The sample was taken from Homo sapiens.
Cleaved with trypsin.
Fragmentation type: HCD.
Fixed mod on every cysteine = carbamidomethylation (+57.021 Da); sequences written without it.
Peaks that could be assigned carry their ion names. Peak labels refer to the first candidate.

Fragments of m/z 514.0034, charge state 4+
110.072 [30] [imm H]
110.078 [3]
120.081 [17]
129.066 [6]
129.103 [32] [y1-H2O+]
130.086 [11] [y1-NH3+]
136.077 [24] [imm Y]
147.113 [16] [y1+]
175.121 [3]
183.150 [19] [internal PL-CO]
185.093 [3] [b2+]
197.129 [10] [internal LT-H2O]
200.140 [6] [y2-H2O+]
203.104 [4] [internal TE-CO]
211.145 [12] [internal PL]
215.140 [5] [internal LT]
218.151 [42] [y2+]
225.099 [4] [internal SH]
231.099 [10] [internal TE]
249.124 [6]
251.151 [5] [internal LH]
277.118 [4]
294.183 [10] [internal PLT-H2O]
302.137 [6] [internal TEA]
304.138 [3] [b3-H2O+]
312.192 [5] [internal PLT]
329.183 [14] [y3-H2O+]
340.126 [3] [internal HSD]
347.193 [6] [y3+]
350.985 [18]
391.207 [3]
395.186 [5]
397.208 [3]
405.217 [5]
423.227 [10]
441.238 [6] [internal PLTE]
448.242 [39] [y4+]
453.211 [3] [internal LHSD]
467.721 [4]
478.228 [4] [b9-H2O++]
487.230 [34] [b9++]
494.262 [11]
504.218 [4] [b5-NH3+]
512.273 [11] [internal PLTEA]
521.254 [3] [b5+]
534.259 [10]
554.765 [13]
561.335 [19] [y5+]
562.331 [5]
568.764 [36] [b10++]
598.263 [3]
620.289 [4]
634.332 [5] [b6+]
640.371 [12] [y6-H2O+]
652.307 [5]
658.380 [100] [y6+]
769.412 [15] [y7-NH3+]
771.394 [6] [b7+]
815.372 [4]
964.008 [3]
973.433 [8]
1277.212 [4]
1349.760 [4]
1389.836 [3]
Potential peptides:
1. PSHAQLHSDYMQPLTEAK	firm
Mods: none
Precursor error: +5.4 ppm
Bond coverage: 12 of 17
Organism: Homo sapiens